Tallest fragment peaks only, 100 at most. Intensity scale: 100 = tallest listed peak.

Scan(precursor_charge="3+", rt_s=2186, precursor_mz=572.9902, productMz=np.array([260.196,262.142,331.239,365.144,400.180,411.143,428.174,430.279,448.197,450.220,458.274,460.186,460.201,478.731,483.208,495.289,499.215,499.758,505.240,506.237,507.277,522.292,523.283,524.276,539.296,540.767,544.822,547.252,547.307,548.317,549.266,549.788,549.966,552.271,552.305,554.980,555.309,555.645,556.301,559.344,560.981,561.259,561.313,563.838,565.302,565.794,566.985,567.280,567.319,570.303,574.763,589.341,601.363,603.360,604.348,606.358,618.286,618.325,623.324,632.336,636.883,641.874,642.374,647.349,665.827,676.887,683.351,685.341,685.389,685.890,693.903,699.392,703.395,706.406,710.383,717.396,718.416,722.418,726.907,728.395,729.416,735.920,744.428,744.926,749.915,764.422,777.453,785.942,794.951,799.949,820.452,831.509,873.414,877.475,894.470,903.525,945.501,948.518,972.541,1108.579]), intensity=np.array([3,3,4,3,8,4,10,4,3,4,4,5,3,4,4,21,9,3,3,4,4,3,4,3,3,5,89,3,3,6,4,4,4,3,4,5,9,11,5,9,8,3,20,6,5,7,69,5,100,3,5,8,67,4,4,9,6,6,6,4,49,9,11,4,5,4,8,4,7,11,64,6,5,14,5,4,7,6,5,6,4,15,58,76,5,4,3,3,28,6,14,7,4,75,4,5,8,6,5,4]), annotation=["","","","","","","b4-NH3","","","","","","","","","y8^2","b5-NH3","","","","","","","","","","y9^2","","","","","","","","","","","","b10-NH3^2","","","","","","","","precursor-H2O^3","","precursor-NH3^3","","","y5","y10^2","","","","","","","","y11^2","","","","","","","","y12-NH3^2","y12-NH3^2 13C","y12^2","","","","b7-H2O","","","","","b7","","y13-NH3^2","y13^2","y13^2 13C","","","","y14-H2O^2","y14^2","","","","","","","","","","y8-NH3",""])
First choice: QTTNAIVMIRPVAFR (prob. 0.99)
Mods: none; Formula: C76H129N23O20S; Intensity explained: 59%; Cleavages seen: 8 of 14; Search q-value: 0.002

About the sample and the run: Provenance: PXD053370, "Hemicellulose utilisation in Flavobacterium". Species sampled: Flavobacterium sp. F52. Conditions of this sample: material: whole cells; medium: minimal A medium with glucose. Enzymatic digestion was performed using trypsin. The data come from Orbitrap Fusion.